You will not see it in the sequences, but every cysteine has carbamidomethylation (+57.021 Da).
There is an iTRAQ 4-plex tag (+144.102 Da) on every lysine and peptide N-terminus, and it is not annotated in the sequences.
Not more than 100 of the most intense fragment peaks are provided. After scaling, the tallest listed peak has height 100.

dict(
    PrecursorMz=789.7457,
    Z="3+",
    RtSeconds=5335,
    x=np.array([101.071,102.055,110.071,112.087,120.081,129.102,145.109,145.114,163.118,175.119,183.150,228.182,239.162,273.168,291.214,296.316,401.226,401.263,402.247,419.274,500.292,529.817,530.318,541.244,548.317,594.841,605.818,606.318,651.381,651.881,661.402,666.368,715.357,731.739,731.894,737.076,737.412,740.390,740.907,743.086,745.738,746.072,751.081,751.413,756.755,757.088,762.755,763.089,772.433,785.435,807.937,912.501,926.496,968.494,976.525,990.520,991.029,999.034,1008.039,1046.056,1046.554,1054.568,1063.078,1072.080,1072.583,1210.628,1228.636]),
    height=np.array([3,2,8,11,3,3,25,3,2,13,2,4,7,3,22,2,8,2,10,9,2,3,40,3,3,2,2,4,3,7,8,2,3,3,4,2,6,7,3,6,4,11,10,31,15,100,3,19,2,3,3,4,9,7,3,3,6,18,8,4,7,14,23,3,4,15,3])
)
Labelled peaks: immonium Q 101.071, immonium E 102.055, immonium R-NH3 112.087, intact tag 145.109, b(1) 273.168, y(1) 291.214, b(2) 401.226, y(2)-H2O 401.263, y(2)-NH3 402.247, y(2) 419.274, b(3) 500.292, y(7)++ 530.318, y(3) 548.317, y(8)++ 594.841, b(9)-H3PO4++ 605.818, y(9)++ 651.381, y(4) 661.402, precursor-H3PO4+++ 757.088, y(5)-H2O 772.433, b(5) 785.435, b(7)-H3PO4 968.494, y(15)-H3PO4++ 999.034, b(9)-H3PO4 1210.628
Best candidate: QQVRENS[Phospho]IELRELEQK
Match confidence: 0.99
Monoisotopic mass: 2366.2199 Da | Error: -1.9 ppm | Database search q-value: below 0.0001 | Protein match: Meiosis-specific nuclear structural protein 1 (Mns1, Q61884) | Neutral mass: 2366.215 Da

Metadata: Species sampled: Mus musculus. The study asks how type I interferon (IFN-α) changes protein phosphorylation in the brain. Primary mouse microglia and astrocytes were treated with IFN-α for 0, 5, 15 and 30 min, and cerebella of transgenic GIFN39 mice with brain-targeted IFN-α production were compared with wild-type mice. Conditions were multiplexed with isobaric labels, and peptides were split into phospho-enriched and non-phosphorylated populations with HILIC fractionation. Sample conditions: material: primary astrocytes; extract: singly phosphorylated peptides; fraction: 2. The proteins had been digested by trypsin. Measurements were performed with Q Exactive as the instrument.